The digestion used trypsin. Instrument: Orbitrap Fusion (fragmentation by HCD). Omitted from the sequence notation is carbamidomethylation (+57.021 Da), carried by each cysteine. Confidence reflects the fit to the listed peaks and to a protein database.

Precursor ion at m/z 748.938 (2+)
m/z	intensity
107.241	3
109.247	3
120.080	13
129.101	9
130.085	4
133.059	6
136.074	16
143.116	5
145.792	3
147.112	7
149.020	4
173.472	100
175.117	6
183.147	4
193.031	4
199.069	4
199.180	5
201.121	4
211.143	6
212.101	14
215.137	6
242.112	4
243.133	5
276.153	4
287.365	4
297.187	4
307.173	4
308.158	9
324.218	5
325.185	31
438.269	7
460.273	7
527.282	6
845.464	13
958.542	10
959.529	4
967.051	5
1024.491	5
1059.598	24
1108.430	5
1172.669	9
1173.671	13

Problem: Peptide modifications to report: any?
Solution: No, there is none to report.

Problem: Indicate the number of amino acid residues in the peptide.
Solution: Its length is 14 residues.

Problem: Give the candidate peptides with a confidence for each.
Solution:
1. NPLLTLSAVQLAEK (99%)

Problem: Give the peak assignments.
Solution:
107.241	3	unassigned
109.247	3	unassigned
120.080	13	unassigned
129.101	9	y1-H2O
130.085	4	y1-NH3
133.059	6	unassigned
136.074	16	unassigned
143.116	5	unassigned
145.792	3	unassigned
147.112	7	y1
149.020	4	unassigned
173.472	100	unassigned
175.117	6	unassigned
183.147	4	unassigned
193.031	4	unassigned
199.069	4	unassigned
199.180	5	unassigned
201.121	4	unassigned
211.143	6	unassigned
212.101	14	b2
215.137	6	unassigned
242.112	4	unassigned
243.133	5	unassigned
276.153	4	y2
287.365	4	unassigned
297.187	4	a3
307.173	4	b3-H2O
308.158	9	b3-NH3
324.218	5	unassigned
325.185	31	b3
438.269	7	b4
460.273	7	y4
527.282	6	unassigned
845.464	13	y8
958.542	10	y9
959.529	4	unassigned
967.051	5	unassigned
1024.491	5	unassigned
1059.598	24	y10
1108.430	5	unassigned
1172.669	9	y11
1173.671	13	y11 M+1